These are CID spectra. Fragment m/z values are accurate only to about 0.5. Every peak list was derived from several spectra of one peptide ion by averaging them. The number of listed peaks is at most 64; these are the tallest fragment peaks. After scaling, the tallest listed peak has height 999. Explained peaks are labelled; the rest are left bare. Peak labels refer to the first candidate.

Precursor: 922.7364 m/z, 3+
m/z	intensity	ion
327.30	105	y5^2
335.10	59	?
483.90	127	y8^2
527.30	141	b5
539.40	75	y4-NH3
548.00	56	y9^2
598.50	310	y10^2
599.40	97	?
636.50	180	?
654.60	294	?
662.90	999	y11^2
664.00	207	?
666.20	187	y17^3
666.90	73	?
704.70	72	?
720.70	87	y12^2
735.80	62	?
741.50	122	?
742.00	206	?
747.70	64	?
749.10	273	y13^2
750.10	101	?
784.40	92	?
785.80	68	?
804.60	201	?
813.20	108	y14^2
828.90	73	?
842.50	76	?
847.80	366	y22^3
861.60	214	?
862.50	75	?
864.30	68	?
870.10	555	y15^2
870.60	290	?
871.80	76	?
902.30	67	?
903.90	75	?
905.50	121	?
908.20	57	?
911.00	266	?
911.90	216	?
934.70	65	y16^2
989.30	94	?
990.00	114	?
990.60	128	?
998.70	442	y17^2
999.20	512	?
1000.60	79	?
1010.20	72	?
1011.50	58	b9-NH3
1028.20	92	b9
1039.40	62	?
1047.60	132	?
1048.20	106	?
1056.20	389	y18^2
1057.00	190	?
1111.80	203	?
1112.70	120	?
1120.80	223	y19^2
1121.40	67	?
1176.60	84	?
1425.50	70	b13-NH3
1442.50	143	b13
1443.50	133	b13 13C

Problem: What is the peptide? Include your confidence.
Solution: E[-18.0106]DGNEEDKENQGDETQGQQPPQRR
Confidence in the match: 99%

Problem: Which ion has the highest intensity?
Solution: Peak m/z 662.90 -> y11^2: the last 11 residues (ETQGQQPPQRR), charge 2+.

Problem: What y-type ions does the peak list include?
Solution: y5, y8, y9, y10, y11, y12, y13, y14, y15, y16, y17, y18, y19 and y22.

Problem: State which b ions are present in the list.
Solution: b5, b9 and b13.

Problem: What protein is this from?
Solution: Y-box-binding protein 1 (Ybx1, P62961), residues 255 to 278.